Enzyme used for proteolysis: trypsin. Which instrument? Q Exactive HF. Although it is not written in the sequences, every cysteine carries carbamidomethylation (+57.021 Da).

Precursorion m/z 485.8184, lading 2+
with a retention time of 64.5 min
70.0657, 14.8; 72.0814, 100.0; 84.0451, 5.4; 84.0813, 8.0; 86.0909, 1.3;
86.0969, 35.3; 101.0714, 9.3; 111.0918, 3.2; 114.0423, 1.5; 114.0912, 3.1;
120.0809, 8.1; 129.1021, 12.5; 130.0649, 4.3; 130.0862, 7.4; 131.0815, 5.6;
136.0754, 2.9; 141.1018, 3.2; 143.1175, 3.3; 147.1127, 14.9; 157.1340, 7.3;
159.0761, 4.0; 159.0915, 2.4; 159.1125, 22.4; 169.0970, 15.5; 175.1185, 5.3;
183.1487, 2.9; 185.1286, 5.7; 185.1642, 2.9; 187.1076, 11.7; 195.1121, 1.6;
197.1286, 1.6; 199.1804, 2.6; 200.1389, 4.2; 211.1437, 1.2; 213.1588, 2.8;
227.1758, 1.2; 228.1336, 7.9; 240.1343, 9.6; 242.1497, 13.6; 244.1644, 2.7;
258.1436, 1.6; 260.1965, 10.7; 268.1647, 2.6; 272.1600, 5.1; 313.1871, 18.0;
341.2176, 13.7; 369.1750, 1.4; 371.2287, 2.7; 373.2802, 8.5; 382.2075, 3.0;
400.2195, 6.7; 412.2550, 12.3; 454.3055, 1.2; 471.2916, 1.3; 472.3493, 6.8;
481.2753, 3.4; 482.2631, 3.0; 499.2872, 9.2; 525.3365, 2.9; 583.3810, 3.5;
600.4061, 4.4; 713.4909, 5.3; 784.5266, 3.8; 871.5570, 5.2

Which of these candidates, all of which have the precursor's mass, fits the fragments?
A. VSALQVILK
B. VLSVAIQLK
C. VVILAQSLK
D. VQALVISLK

Candidate A, VSALQVILK. Matched fragment ions of the b and y series: 12 for A, 5 for B, 3 for C and 5 for D.

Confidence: very strong
Marked peaks: 72.0814 is immonium V | 84.0451 is immonium Q-NH3 | 84.0813 is immonium K-NH3 | 86.0969 is immonium L/I | 101.0714 is immonium Q | 129.1021 is y1-H2O | 130.0862 is y1-NH3 | 131.0815 is int. SA-CO | 147.1127 is y1 | 157.1340 is int. AL-CO | 159.0761 is int. SA | 159.1125 is a2 | 169.0970 is b2-H2O | 185.1286 is int. AL | 185.1642 is int. VI-CO | 187.1076 is b2 | 199.1804 is int. IL-CO | 200.1389 is int. QV-CO | 213.1588 is int. VI | 227.1758 is int. IL | 228.1336 is int. QV | 240.1343 is b3-H2O | 242.1497 is int. LQ | 258.1436 is b3 | 260.1965 is y2 | 272.1600 is int. SAL | 313.1871 is int. ALQ | 341.2176 is int. LQV | 371.2287 is b4 | 373.2802 is y3 | 400.2195 is int. SALQ | 412.2550 is int. ALQV | 471.2916 is a5 | 472.3493 is y4 | 481.2753 is b5-H2O | 482.2631 is b5-NH3 | 499.2872 is b5 | 583.3810 is y5-NH3 | 600.4061 is y5 | 713.4909 is y6 | 784.5266 is y7 | 871.5570 is y8